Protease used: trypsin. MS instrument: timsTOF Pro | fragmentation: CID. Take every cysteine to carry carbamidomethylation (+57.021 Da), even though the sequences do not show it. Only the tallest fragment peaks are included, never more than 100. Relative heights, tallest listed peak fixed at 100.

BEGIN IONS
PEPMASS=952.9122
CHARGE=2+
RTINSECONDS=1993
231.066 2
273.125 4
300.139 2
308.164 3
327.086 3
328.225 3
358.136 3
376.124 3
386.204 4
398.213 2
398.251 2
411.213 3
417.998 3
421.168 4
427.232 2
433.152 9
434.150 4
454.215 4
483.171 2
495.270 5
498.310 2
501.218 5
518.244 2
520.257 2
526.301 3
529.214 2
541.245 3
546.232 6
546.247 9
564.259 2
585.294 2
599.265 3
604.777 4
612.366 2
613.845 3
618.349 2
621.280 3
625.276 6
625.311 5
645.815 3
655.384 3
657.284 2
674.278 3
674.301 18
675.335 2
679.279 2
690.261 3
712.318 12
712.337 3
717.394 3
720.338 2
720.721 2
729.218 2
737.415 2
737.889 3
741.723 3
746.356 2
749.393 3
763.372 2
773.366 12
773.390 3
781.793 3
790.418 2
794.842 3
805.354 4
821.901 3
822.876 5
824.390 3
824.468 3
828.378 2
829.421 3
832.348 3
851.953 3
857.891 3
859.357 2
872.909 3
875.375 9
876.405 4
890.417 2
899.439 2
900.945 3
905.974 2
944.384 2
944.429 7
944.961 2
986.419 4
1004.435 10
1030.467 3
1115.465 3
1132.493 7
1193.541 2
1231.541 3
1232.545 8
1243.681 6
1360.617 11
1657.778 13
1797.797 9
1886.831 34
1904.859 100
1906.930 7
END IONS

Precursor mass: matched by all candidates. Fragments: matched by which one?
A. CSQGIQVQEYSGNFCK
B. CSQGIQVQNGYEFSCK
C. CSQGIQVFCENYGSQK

A, CSQGIQVQEYSGNFCK.

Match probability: 99%
Identified fragments: y3 454.215 | y5 625.276 | y6 712.318 | y7 875.375 | y8 1004.435 | y9 1132.493 | y10 1231.541 | y14 1657.778 | y15(2+) 872.909 | b3 376.124 | b4 433.152 | b5 546.232 | b6 674.301 | b7 773.366 | b9 1030.467 | b10 1193.541 | y8-18 986.419 | y9-17 1115.465 | b5-17 529.214 | a5 518.244 | SQGI internal 386.204 | QGIQ internal 427.232